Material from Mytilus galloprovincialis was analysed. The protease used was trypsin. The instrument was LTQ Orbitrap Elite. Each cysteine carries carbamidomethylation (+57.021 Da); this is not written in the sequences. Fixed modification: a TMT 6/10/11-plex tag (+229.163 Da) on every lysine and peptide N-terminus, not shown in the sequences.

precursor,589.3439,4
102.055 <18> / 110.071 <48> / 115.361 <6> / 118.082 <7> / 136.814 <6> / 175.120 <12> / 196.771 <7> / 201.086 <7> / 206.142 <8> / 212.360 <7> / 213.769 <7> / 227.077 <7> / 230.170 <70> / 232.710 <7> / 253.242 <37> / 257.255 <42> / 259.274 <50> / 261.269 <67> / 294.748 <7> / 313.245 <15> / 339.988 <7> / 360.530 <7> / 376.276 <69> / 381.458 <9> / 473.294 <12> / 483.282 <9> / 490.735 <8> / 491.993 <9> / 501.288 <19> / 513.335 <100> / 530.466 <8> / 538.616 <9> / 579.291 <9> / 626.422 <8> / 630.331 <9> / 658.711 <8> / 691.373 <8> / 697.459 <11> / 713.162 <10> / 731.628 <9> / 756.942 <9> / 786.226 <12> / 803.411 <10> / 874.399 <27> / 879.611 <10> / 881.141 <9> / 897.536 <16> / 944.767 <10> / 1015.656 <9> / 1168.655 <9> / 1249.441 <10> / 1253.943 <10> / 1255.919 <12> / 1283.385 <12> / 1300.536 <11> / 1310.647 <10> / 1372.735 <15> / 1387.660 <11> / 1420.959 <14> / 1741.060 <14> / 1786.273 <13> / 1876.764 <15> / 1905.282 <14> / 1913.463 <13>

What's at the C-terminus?
Lysine (K)

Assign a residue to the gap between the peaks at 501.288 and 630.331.
A gap of 129.043 fits glutamate (E), residue mass 129.043.

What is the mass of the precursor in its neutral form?
2353.346 Da = 4 × (m/z − 1.00728).

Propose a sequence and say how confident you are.
  AAEEEDKLLAEAIHK (confidence 99%)

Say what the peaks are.
immonium E = 102.06, immonium H = 110.07, cleaved tag = 230.17, y1+ = 376.28, a3+ = 473.29, b3-H2O+ = 483.28, b3+ = 501.29, y2+ = 513.34, y3+ = 626.42, b4+ = 630.33, y4+ = 697.46, b6+ = 874.40, y6+ = 897.54